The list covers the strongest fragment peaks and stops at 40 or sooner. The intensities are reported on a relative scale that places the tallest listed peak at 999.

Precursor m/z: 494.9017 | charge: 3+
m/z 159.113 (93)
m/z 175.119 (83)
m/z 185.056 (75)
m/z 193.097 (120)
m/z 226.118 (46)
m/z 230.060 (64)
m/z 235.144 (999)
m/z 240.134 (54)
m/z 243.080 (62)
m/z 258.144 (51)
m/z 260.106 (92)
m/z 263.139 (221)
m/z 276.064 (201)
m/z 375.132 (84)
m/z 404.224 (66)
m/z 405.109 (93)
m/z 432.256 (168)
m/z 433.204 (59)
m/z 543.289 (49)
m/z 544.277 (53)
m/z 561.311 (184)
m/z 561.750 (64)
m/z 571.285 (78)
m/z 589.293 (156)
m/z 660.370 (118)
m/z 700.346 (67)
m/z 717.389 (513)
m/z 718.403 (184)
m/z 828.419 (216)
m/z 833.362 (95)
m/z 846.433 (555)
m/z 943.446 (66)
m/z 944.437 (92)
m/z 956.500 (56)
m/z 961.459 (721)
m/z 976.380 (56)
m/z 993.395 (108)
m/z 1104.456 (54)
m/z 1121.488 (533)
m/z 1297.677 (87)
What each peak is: 432.256 y3 +REK | 660.370 y5 +VE | 717.389 y6 +G | 846.433 y7 +E | 961.459 y8 +D | 1121.488 y9 +C(cam) | 263.139 b2 +VY | 258.144 y2-18 | 543.289 y4-18 | 544.277 y4-17 | 828.419 y7-18 | 943.446 y8-18 | 944.437 y8-17 | 1104.456 y9-17 | 235.144 a2 | 260.106 VC(cam) internal | 276.064 C(cam)D internal | 375.132 VC(cam)D internal | 405.109 C(cam)DE internal
Candidate: VYVC(cam)DEGVEREK
P(correct): 0.99
Mods: carbamidomethylation on C4
Elemental formula: C62H99N17O23S
Monoisotopic mass: 1481.6820 Da
Precursor mass error: +0.8 ppm
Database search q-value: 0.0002
Observed mass: 1481.683 Da

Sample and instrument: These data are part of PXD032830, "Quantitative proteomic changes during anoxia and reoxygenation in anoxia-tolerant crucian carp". Sample conditions: organism: Carassius carassius. The proteins were cleaved with trypsin. The mass spectrometer used for acquisition was Q Exactive.